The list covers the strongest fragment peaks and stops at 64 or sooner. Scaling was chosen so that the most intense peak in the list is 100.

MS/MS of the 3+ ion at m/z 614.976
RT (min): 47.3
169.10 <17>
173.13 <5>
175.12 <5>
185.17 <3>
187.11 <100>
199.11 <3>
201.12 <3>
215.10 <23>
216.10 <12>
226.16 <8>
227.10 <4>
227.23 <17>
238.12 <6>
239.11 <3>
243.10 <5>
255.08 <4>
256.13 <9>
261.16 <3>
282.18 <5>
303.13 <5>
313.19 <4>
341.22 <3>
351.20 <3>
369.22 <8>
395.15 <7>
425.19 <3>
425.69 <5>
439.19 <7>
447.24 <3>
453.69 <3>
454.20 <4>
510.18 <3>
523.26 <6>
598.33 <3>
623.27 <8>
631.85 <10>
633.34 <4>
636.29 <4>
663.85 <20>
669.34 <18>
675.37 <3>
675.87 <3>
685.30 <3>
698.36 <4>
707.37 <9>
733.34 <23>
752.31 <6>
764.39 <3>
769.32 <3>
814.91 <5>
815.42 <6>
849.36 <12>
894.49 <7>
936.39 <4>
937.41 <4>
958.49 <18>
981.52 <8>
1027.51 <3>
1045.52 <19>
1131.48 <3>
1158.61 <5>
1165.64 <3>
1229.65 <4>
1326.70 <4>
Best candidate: DVTNSPAISPKPPM[Oxidation]MNK - 0.50; DVTNSPAISPKPPMM[Oxidation]NK - 0.50
Positional isomers that this scan does not fully resolve.
Taxon: Danio rerio
Peak identities (best match):
y2: 261.16
y5: 636.29
y6: 733.34
y8: 958.49
y9: 1045.52
y9^2: 523.26
y10: 1158.61
y11: 1229.65
y12: 1326.70
y12^2: 663.85
y13^2: 707.37
y14^2: 764.39
y15^2: 814.91
b2: 215.10
y6-64: 669.34
y8-64: 894.49
y9-64: 981.52
y9-18: 1027.51
y11-64: 1165.64
y12-64^2: 631.85
y13-64^2: 675.37
y13-18^2: 698.36
a2: 187.11
int. PA: 169.10
int. VT-28: 173.13
int. VT: 201.12
int. TN: 216.10
int. PK: 226.16
int. SPA-18: 238.12
int. SPA: 256.13
int. PAI: 282.18
int. TNS: 303.13
int. SPK: 313.19
int. SPAI: 369.22
y13-64^2 iso1: 675.87
y15^2 iso1: 815.42

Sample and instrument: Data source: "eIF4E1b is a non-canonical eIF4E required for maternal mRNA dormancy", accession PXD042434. Organism of origin: Danio rerio. The enzyme used for digestion was trypsin. The fragments were produced by HCD.